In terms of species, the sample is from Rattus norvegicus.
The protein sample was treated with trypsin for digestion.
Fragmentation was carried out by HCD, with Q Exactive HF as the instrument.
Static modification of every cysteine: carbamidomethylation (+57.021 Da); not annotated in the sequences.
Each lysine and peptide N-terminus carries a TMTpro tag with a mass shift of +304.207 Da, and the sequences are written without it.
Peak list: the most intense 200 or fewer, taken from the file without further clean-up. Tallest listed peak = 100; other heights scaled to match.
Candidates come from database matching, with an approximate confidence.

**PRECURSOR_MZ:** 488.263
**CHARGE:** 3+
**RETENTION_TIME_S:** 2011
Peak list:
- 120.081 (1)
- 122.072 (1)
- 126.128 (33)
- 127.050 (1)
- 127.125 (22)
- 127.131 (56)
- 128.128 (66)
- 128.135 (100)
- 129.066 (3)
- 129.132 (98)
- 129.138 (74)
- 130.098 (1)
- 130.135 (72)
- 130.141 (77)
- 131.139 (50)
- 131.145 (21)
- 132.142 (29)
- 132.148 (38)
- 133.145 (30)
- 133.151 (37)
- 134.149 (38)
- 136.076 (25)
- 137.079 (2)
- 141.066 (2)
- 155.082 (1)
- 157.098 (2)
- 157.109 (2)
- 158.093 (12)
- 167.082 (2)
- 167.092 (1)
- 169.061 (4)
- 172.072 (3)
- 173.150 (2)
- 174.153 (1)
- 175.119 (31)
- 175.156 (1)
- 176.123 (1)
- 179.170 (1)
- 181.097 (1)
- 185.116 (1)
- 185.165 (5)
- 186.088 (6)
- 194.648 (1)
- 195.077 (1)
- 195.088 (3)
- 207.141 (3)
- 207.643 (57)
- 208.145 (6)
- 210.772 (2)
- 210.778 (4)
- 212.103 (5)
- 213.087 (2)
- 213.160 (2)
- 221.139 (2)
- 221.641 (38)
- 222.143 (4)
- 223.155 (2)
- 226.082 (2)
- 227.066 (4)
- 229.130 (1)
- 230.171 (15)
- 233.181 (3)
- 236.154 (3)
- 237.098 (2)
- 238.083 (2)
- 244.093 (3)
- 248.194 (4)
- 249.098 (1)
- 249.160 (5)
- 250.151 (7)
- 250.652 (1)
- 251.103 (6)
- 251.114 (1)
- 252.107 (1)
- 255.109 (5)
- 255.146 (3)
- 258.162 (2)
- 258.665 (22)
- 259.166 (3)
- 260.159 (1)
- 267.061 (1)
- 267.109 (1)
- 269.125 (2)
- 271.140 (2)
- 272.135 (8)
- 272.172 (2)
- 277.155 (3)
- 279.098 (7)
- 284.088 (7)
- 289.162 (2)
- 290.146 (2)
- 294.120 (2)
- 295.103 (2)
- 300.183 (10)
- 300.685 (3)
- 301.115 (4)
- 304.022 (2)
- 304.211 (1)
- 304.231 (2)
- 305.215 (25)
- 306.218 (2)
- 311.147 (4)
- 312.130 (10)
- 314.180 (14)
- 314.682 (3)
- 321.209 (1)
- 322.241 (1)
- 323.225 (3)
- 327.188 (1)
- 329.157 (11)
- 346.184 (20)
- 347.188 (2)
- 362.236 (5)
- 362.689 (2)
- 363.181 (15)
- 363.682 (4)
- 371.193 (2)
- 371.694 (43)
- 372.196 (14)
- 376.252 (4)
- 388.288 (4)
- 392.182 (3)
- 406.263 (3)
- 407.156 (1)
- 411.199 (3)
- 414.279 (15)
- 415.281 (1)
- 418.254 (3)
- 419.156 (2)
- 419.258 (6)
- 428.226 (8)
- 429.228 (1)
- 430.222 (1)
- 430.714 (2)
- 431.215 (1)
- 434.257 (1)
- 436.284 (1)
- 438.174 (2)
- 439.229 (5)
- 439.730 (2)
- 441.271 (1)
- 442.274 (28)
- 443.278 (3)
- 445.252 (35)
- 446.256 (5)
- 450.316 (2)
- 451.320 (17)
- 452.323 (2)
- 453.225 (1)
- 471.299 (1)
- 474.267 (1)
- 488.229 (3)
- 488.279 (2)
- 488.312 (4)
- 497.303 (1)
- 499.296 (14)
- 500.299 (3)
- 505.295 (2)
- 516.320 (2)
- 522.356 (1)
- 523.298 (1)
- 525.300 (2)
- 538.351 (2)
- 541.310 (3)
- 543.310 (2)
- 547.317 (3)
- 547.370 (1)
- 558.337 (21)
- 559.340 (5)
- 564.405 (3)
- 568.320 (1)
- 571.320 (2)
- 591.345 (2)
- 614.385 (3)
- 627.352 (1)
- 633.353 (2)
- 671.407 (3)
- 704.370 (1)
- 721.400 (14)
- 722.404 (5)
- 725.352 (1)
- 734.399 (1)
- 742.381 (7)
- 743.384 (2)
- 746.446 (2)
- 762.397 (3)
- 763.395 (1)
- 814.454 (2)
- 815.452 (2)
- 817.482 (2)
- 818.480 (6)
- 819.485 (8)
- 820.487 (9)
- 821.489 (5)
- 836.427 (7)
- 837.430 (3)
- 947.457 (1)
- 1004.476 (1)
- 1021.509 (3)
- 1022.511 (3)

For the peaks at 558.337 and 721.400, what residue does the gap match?
Here the gap is 163.063, a match for tyrosine (Y) with its residue mass of 163.063.

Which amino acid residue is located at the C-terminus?
R, arginine.

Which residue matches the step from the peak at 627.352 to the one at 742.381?
The gap comes to 115.029. The residue that fits is aspartate (D), residue mass 115.027.

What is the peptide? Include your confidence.
HGQDYLVGNR
Match confidence: 99%
Could also be: none in contention

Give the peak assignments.
175.119: y1
289.162: y2
346.184: y3
445.252: y4
558.337: y5
721.400: y6
836.427: y7
1021.509: y9
442.274: b1
221.641: b1^2
499.296: b2
250.151: b2^2
627.352: b3
314.180: b3^2
742.381: b4
371.694: b4^2
453.225: b5^2
157.109: y1-H2O
158.093: y1-NH3
272.135: y2-NH3
329.157: y3-NH3
428.226: y4-NH3
541.310: y5-NH3
704.370: y6-NH3
947.457: y8-NH3
1004.476: y9-NH3
725.352: b4-NH3
362.689: b4-H2O^2
363.181: b4-NH3^2
414.279: a1
471.299: a2
157.098: VG internal
172.072: GN internal
185.165: LV-CO internal
186.088: GQ internal
213.160: LV internal
244.093: QD internal
249.160: YL-CO internal
251.103: DY-CO internal
271.140: VGN internal
277.155: YL internal
279.098: DY internal
301.115: GQD internal
392.182: DYL internal
407.156: QDY internal
136.076: Y immonium
305.215: tag ion
126.128: reporter ion
127.125: reporter ion
127.131: reporter ion
128.128: reporter ion
128.135: reporter ion
129.132: reporter ion
129.138: reporter ion
130.135: reporter ion
130.141: reporter ion
131.139: reporter ion
131.145: reporter ion
132.142: reporter ion
132.148: reporter ion
133.145: reporter ion
133.151: reporter ion
134.149: reporter ion
137.079: Y immonium M+1
176.123: y1 M+1
222.143: b1^2 M+1
250.652: b2^2 M+1
252.107: DY-CO internal M+1
306.218: tag ion M+1
314.682: b3^2 M+1
347.188: y3 M+1
363.682: b4-NH3^2 M+1
372.196: b4^2 M+1
415.281: a1 M+1
429.228: y4-NH3 M+1
443.278: b1 M+1
446.256: y4 M+1
500.299: b2 M+1
559.340: y5 M+1
722.404: y6 M+1
743.384: b4 M+1
837.430: y7 M+1
1022.511: y9 M+1

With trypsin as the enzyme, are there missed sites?
Missed cleavages: none.

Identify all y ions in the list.
y1, y2, y3, y4, y5, y6, y7 and y9.